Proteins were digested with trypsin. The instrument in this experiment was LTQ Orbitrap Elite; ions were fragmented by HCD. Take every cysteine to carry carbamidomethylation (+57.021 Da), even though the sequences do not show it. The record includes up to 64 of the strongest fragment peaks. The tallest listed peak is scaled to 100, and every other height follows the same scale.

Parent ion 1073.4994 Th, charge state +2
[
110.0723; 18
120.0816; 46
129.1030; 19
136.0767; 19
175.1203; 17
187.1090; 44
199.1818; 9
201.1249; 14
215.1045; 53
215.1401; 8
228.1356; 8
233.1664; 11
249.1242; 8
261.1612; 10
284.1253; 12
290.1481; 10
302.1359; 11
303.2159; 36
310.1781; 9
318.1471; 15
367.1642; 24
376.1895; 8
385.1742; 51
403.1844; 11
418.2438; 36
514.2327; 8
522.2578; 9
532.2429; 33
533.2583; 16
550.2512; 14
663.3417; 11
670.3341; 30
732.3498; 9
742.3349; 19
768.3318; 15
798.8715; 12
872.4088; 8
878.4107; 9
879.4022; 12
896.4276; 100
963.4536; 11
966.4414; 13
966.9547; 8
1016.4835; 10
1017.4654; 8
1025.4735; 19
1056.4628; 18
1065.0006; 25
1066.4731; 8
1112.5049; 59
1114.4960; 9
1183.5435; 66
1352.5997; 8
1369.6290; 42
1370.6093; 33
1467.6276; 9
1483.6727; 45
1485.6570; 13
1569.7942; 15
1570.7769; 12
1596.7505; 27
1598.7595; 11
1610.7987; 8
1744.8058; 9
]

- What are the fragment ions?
  y(2) +RK 303.22, y(3) +D 418.24, y(5) +HD 670.33, y(7) +PE 896.43, y(8) +E 1025.47, y(9) +S 1112.50, y(10) +A 1183.54, y(11) +W 1369.63, y(12) +N 1483.67, y(12)^2 742.33, y(13) +L 1596.75, y(13)^2 798.87, y(14)^2 +F 872.41, y(16)^2 +ST 966.44, b(2) +DV 215.10, b(3) +S 302.14, b(4) +T 403.18, b(5) +F 550.25, b(6) +L 663.34, b(8) +NW 963.45, y(1)-18 129.10, y(7)-18 878.41, y(7)-17 879.40, y(11)-17 1352.60, b(3)-18 284.13, b(4)-18 385.17, b(5)-18 532.24, b(9)-18 1016.48, b(9)-17 1017.47, a(2) 187.11, a(5) 522.26, parent-17^2 1065.00, int(LN) 228.14, int(FL-28) 233.17, int(TF) 249.12, int(FL) 261.16, Imm-H 110.07, Imm-F 120.08

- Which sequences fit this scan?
  DVSTFLNWASEPEHDDRK [firm, 99%]

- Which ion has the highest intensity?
  What appears at m/z 896.4276 is y(7), namely the last 7 residues (PEHDDRK), charge 1+.